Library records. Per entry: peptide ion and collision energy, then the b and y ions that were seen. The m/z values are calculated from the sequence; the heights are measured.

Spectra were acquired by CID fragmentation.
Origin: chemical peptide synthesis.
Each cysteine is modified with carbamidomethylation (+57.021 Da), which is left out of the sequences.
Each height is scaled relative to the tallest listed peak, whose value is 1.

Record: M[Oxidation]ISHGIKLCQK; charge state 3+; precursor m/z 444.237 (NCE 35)
261.127 ... 0.04 [b2]
274.647 ... 0.02 [y4(2+)]
275.171 ... 0.01 [y2]
338.694 ... 0.04 [y5(2+)]
348.159 ... 0.01 [b3]
392.213 ... 0.02 [b7(2+)]
395.236 ... 0.02 [y6(2+)]
435.202 ... 0.07 [y3]
492.276 ... 0.07 [y8(2+)]
535.792 ... 1.00 [y9(2+)]
548.286 ... 0.10 [y4]
592.334 ... 0.19 [y10(2+)]
655.323 ... 0.04 [b6]
676.381 ... 0.03 [y5]
846.487 ... 0.02 [y7]

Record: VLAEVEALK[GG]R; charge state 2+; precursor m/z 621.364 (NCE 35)
175.119 ... 0.02 [y1]
213.160 ... 0.13 [b2]
284.197 ... 0.10 [b3]
413.239 ... 0.30 [b4]
415.248 ... 0.11 [y6(2+)]
417.257 ... 0.75 [y2]
479.769 ... 0.05 [y7(2+)]
512.308 ... 0.22 [b5]
515.288 ... 0.66 [y8(2+)]
530.341 ... 0.55 [y3]
534.308 ... 0.02 [b9(2+)]
571.830 ... 0.09 [y9(2+)]
601.378 ... 0.66 [y4]
641.350 ... 0.14 [b6]
712.388 ... 0.30 [b7]
730.421 ... 1.00 [y5]
825.472 ... 0.27 [b8]
829.489 ... 0.49 [y6]
958.532 ... 0.25 [y7]
1029.569 ... 0.37 [y8]
1067.609 ... 0.19 [b9]

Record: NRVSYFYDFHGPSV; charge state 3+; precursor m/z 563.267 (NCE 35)
205.118 ... 0.02 [y2]
271.151 ... 0.02 [b2]
302.171 ... 0.02 [y3]
310.661 ... 0.02 [b5(2+)]
322.164 ... 0.02 [y6(2+)]
359.193 ... 0.04 [y4]
370.220 ... 0.25 [b3]
379.677 ... 0.05 [y7(2+)]
384.195 ... 0.23 [b6(2+)]
457.252 ... 0.13 [b4]
461.209 ... 0.41 [y8(2+)]
465.727 ... 0.19 [b7(2+)]
496.251 ... 0.10 [y5]
523.241 ... 0.10 [b8(2+)]
534.743 ... 0.26 [y9(2+)]
596.775 ... 0.04 [b9(2+)]
616.275 ... 0.02 [y10(2+)]
620.315 ... 0.22 [b5]
643.320 ... 0.15 [y6]
665.304 ... 0.15 [b10(2+)]
693.815 ... 0.08 [b11(2+)]
709.325 ... 0.04 [y12(2+)]
742.341 ... 0.12 [b12(2+)]
758.347 ... 0.36 [y7]
767.383 ... 0.32 [b6]
785.857 ... 1.00 [b13(2+)]
787.375 ... 0.33 [y13(2+)]
921.410 ... 0.22 [y8]
930.447 ... 0.02 [b7]
1068.479 ... 0.02 [y9]

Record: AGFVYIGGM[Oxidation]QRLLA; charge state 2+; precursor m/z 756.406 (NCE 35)
276.134 ... 0.02 [b3]
375.203 ... 0.03 [b4]
472.324 ... 0.04 [y4]
538.266 ... 0.10 [b5]
569.308 ... 0.02 [y10(2+)]
598.798 ... 0.33 [b11(2+)]
600.383 ... 0.05 [y5]
618.842 ... 0.03 [y11(2+)]
651.350 ... 0.17 [b6]
655.340 ... 0.54 [b12(2+)]
692.376 ... 0.01 [y12(2+)]
708.372 ... 0.06 [b7]
711.882 ... 1.00 [b13(2+)]
720.887 ... 0.02 [y13(2+)]
747.418 ... 0.05 [y6]
804.440 ... 0.10 [y7]
861.461 ... 0.37 [y8]
912.428 ... 0.03 [b9]
974.545 ... 0.14 [y9]
1040.487 ... 0.03 [b10]
1137.609 ... 0.11 [y10]
1196.588 ... 0.05 [b11]
1309.672 ... 0.04 [b12]

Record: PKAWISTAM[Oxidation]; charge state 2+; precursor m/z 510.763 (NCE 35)
166.053 ... 0.54 [y1]
226.155 ... 0.11 [b2]
237.090 ... 0.28 [y2]
242.139 ... 0.05 [b4(2+)]
297.192 ... 0.13 [b3]
298.681 ... 0.03 [b5(2+)]
338.138 ... 0.15 [y3]
342.197 ... 0.07 [b6(2+)]
392.721 ... 0.05 [b7(2+)]
425.170 ... 0.75 [y4]
428.240 ... 0.28 [b8(2+)]
462.236 ... 0.05 [y8(2+)]
483.271 ... 0.77 [b4]
538.254 ... 0.41 [y5]
596.355 ... 1.00 [b5]
683.388 ... 0.26 [b6]
724.333 ... 0.10 [y6]
784.435 ... 0.16 [b7]
795.371 ... 0.08 [y7]
855.472 ... 0.74 [b8]
923.466 ... 0.02 [y8]

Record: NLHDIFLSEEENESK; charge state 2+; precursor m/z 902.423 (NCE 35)
365.193 ... 0.06 [b3]
477.230 ... 0.05 [y4]
480.220 ... 0.17 [b4]
593.304 ... 0.26 [b5]
606.273 ... 0.06 [y5]
735.316 ... 0.11 [y6]
740.373 ... 0.23 [b6]
785.855 ... 0.01 [b13(2+)]
788.860 ... 1.00 [y13(2+)]
829.371 ... 0.02 [b14(2+)]
845.402 ... 0.09 [y14(2+)]
853.457 ... 0.34 [b7]
864.358 ... 0.12 [y7]
940.489 ... 0.09 [b8]
951.390 ... 0.48 [y8]
1064.474 ... 0.37 [y9]
1069.531 ... 0.05 [b9]
1198.574 ... 0.07 [b10]
1211.543 ... 0.71 [y10]
1324.627 ... 0.23 [y11]
1327.616 ... 0.09 [b11]
1439.654 ... 0.36 [y12]
1441.659 ... 0.05 [b12]
1570.702 ... 0.10 [b13]
1576.713 ... 0.07 [y13]
1657.734 ... 0.02 [b14]

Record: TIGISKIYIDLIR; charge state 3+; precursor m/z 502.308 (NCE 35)
215.139 ... 0.08 [b2]
516.314 ... 0.02 [y4]
517.324 ... 0.01 [y8(2+)]
560.840 ... 0.03 [y9(2+)]
629.398 ... 0.01 [y5]
645.893 ... 1.00 [y11(2+)]

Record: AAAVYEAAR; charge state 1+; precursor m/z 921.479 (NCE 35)
313.187 ... 0.18 [b4]
317.193 ... 1.00 [y3]
446.236 ... 0.19 [y4]
476.250 ... 0.29 [b5]
605.293 ... 0.81 [b6]
609.299 ... 0.25 [y5]
676.330 ... 0.79 [b7]
708.367 ... 0.26 [y6]
747.367 ... 0.43 [b8]
779.405 ... 0.71 [y7]
850.442 ... 0.19 [y8]

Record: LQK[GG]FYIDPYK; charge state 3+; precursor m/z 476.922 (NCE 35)
147.113 ... 0.06 [y1]
155.592 ... 0.02 [y2(2+)]
204.118 ... 0.02 [y3(2+)]
242.150 ... 0.26 [b2]
242.648 ... 0.07 [b3(2+)]
261.632 ... 0.11 [y4(2+)]
310.176 ... 0.04 [y2]
316.182 ... 0.26 [b4(2+)]
318.174 ... 0.20 [y5(2+)]
397.713 ... 0.66 [b5(2+)]
399.705 ... 0.38 [y6(2+)]
407.229 ... 0.68 [y3]
454.255 ... 0.87 [b6(2+)]
484.288 ... 0.07 [b3]
511.769 ... 0.32 [b7(2+)]
522.256 ... 0.97 [y4]
560.295 ... 0.02 [b8(2+)]
594.308 ... 0.72 [y8(2+)]
631.356 ... 0.23 [b4]
635.340 ... 1.00 [y5]
641.827 ... 0.04 [b9(2+)]
658.338 ... 0.17 [y9(2+)]
794.420 ... 0.26 [b5]
798.403 ... 0.35 [y6]
907.504 ... 0.02 [b6]
945.472 ... 0.01 [y7]

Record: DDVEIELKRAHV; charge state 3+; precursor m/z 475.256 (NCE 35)
231.061 ... 0.08 [b2]
330.130 ... 0.03 [b3]
362.235 ... 0.04 [y6(2+)]
426.756 ... 0.05 [y7(2+)]
459.172 ... 0.02 [b4]
483.298 ... 0.12 [y8(2+)]
547.819 ... 0.46 [y9(2+)]
597.354 ... 1.00 [y10(2+)]
653.841 ... 0.07 [b11(2+)]
654.867 ... 0.06 [y11(2+)]